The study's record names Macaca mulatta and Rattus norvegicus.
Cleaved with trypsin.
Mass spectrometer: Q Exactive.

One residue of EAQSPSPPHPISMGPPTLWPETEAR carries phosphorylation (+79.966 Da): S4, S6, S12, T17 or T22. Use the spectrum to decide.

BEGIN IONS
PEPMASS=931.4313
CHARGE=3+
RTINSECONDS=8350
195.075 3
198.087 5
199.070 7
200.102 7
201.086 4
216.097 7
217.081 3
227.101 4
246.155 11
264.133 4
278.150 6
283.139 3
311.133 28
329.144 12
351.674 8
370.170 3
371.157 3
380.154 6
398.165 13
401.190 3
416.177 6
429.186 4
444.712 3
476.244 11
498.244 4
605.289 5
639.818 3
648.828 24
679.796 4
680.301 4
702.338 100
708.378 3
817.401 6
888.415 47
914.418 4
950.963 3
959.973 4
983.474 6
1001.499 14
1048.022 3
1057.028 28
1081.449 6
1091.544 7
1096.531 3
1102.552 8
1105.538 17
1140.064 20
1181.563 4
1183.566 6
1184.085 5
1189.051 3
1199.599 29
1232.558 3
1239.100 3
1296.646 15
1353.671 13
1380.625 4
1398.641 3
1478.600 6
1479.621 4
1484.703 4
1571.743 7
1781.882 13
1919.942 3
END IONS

What is seen for b4 at 416.177 and y21^2 at 1189.051 fits S6 and does not fit S4. The fragment evidence, y19^2 at 1057.028, y14 at 1571.743 and y16 at 1781.882, agrees with S6 but not with S12. Modification at S6 explains y11^2 at 648.828, y19^2 at 1057.028 and y10 at 1199.599; modification at T17 does not. The site of modification is S6; the peptide is EAQSPS[Phospho]PPHPISMGPPTLWPETEAR.

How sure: confident
Peak labels: y6 at 702.338 | y7 at 888.415 | y10 at 1199.599 | y19^2 at 1057.028 | b3-18 at 311.133 | y11^2 at 648.828 | y21-98^2 at 1140.064 | y11 at 1296.646 | y8 at 1001.499 | y16 at 1781.882 | y12 at 1353.671 | b4-18 at 398.165 | b3 at 329.144 | y4 at 476.244 | y2 at 246.155 | y6^2 at 351.674 | y9 at 1102.552 | y20-98^2 at 1091.544 | int(AQ) at 200.102 | y14 at 1571.743 | int(QS) at 216.097 | b4 at 416.177 | b14-18 at 1478.600 | y5 at 605.289 | int(QS-18) at 198.087 | y13 at 1484.703 | b2 at 201.086 | int(PE) at 227.101 | y17^2 at 959.973 | y22^2 at 1232.558 | y17-18^2 at 950.963 | y21^2 at 1189.051 | y11-18^2 at 639.818 | y19-18^2 at 1048.022 | y7^2 at 444.712 | b14-98 at 1398.641